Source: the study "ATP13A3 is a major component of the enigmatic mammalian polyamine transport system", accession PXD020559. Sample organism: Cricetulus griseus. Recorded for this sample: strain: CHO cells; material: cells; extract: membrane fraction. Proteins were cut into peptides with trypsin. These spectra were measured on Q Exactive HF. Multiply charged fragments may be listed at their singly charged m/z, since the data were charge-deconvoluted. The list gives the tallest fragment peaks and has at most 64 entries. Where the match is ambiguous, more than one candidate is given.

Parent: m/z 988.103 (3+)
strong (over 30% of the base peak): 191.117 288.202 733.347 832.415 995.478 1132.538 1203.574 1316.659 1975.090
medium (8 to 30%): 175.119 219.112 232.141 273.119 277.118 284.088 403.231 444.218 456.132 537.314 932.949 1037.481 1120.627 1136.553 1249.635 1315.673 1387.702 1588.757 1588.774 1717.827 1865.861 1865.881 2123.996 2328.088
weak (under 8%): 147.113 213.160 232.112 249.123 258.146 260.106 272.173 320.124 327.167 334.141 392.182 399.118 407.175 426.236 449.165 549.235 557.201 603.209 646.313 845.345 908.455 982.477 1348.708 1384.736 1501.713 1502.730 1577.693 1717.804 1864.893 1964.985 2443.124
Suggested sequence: AFEGDDGFC(cam)VFESNAIAHYVSNEDLR
Confidence: near certain, 99%
Lower-ranked matches: -
Molecular formula: C129H184N34O45S | Bond coverage: 20 of 25 | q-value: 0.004 | Measured neutral mass: 2961.287 Da
Annotation: 175.119 (y1); 191.117 (a2); 219.112 (b2); 232.112 (C(cam)V-CO internal); 249.123 (FE-CO internal); 260.106 (C(cam)V internal); 273.119 (SNA internal); 277.118 (FE internal); 288.202 (y2); 320.124 (DGF internal); 334.141 (FEG internal); 403.231 (y3); 407.175 (FC(cam)V internal); 449.165 (FEGD internal); 646.313 (y5); 733.347 (y6); 832.415 (y7); 932.949 (y16 2+); 982.477 (y17 2+); 995.478 (y8); 1132.538 (y9); 1203.574 (y10); 1316.659 (y11); 1387.702 (y12); 1501.713 (y13); 1588.774 (y14); 1717.804 (y15); 1864.893 (y16); 2123.996 (y18); 2328.088 (y20); 2443.124 (y21)